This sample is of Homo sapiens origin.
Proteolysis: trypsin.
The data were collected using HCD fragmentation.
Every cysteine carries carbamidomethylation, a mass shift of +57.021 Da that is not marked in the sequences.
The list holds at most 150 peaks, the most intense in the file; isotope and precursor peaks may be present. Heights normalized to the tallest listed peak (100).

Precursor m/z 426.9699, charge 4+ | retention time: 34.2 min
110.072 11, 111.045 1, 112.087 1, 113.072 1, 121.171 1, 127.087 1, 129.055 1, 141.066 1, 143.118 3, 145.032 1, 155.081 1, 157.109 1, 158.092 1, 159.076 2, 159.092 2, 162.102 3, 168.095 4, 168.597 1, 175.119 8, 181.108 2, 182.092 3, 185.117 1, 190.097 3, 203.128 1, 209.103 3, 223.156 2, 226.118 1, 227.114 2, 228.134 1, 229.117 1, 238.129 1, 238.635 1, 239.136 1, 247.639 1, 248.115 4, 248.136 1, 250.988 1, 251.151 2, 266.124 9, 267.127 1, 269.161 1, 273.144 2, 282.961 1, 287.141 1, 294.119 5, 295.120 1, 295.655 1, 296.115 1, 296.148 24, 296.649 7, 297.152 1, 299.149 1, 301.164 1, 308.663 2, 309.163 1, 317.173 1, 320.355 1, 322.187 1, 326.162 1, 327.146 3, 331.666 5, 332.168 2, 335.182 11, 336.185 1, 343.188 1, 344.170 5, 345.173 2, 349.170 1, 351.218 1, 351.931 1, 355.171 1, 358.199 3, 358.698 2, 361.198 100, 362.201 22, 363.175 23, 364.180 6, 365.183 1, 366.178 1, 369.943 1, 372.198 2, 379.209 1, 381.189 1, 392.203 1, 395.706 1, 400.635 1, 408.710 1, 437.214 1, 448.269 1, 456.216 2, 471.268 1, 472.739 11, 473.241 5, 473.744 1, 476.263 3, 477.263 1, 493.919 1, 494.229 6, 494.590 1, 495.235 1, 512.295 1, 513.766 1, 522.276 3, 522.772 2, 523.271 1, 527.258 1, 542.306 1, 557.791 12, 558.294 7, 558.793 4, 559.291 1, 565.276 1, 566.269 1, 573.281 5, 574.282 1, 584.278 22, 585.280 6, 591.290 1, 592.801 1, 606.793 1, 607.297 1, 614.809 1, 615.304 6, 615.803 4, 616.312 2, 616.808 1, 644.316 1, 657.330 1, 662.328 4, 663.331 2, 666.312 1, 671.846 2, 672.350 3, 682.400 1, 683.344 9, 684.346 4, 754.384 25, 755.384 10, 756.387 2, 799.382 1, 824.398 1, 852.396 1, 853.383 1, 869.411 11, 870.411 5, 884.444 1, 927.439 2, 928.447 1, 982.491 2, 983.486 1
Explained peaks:
m/z 110.072: immonium H
m/z 112.087: immonium R-NH3
m/z 127.087: a2
m/z 141.066: internal AS-H2O
m/z 155.081: b2
m/z 157.109: y1-H2O
m/z 158.092: y1-NH3
m/z 159.076: internal AS
m/z 159.092: immonium W
m/z 175.119: y1
m/z 181.108: internal AH-CO
m/z 182.092: b4++
m/z 209.103: internal AH
m/z 223.156: internal HI-CO
m/z 226.118: b3
m/z 228.134: internal AVG
m/z 229.117: internal IN[Deamidated]
m/z 238.635: b5++
m/z 239.136: b5++ isotope
m/z 251.151: internal HI
m/z 266.124: internal GAH
m/z 267.127: internal GAH isotope
m/z 287.141: y4++
m/z 296.148: b6++
m/z 296.649: b6++ isotope
m/z 297.152: b6++ 2nd isotope
m/z 322.187: internal AHI
m/z 331.666: b7++
m/z 332.168: b7++ isotope
m/z 335.182: a4
m/z 336.185: a4 isotope
m/z 343.188: y2-H2O
m/z 344.170: y2-NH3
m/z 345.173: y2-NH3 isotope
m/z 361.198: y2
m/z 362.201: y2 isotope
m/z 363.175: b4
m/z 364.180: b4 isotope
m/z 365.183: b4 2nd isotope
m/z 366.178: internal HIN[Deamidated]
m/z 372.198: y10+++
m/z 379.209: internal GAHI
m/z 408.710: y6++
m/z 437.214: internal AHIN[Deamidated]
m/z 448.269: a5
m/z 472.739: y8++
m/z 473.241: y8++ isotope
m/z 473.744: y8++ 2nd isotope
m/z 476.263: b5
m/z 477.263: b5 isotope
m/z 493.919: y13+++
m/z 522.276: y9++
m/z 557.791: y10++
m/z 558.294: y10++ isotope
m/z 558.793: y10++ 2nd isotope
m/z 559.291: y10++ 3rd isotope
m/z 573.281: y4
m/z 574.282: y4 isotope
m/z 591.290: b6
m/z 606.793: y11-NH3++
m/z 607.297: y11-NH3++ isotope
m/z 615.304: y11++
m/z 615.803: y11++ isotope
m/z 644.316: b7-H2O
m/z 662.328: b7
m/z 663.331: b7 isotope
m/z 671.846: y12++
m/z 672.350: y12++ isotope
m/z 799.382: y6-NH3
m/z 927.439: y8-NH3
m/z 928.447: y8-NH3 isotope
Top candidate: PGAHIN[Deamidated]AVGASRPDWR (secure, 99%)
Formula: C74H113N25O22
Calculated mass: 1703.8492 Da
Precursor mass error: +0.8 ppm
Explained intensity: 66%
Cleavages seen: 11 of 15
Protein: Ketimine reductase mu-crystallin (CRYM, Q14894)
Location: 219-234
Observed mass: 1703.850 Da